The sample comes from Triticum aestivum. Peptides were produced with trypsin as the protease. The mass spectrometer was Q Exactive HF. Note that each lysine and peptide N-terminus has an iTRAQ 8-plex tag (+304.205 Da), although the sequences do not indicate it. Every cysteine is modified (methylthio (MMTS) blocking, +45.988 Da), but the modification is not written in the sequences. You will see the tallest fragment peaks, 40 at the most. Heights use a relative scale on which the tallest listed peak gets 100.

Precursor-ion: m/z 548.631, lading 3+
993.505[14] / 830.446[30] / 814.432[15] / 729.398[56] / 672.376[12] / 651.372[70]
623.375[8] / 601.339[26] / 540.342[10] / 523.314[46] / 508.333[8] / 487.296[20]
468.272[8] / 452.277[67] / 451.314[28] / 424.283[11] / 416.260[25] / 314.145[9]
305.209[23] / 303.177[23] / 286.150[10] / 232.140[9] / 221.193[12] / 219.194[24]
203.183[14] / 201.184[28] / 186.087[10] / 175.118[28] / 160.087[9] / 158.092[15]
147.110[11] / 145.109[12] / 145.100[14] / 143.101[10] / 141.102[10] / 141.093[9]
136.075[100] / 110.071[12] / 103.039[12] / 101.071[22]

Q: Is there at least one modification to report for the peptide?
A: No modification to report.

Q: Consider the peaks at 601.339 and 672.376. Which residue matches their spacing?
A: The step is 71.037; alanine (A) has residue mass 71.037 and matches it.

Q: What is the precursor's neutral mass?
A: Neutral mass: 1642.871 Da; formula: (m/z − 1.00728) × 3.

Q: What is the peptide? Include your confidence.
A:
1) FAQYTGANAIAGR (high)

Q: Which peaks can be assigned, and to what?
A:
* 101.07 = Q immonium
* 136.08 = Y immonium
* 158.09 = y(1)-NH3
* 175.12 = y(1)
* 186.09 = internal-AN
* 232.14 = y(2)
* 286.15 = y(3)-NH3
* 303.18 = y(3)
* 305.21 = cleaved tag
* 314.15 = internal-GANA
* 416.26 = y(4)
* 424.28 = a(1)
* 452.28 = b(1)
* 487.30 = y(5)
* 523.31 = b(2)
* 601.34 = y(6)
* 623.38 = a(3)
* 651.37 = b(3)
* 672.38 = y(7)
* 729.40 = y(8)
* 814.43 = b(4)
* 830.45 = y(9)
* 993.51 = y(10)

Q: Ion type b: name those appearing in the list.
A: b1, b2, b3 and b4.

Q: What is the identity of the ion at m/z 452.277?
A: Ion b(1) is the peak at m/z 452.277: the first residue (F), charge 1+.

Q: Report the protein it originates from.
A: Small ribosomal subunit protein uS2 (CAMPLR22A2D_LOCUS1579, A0A9R1JER0), residues 93 to 105 (shared; other genes: 2).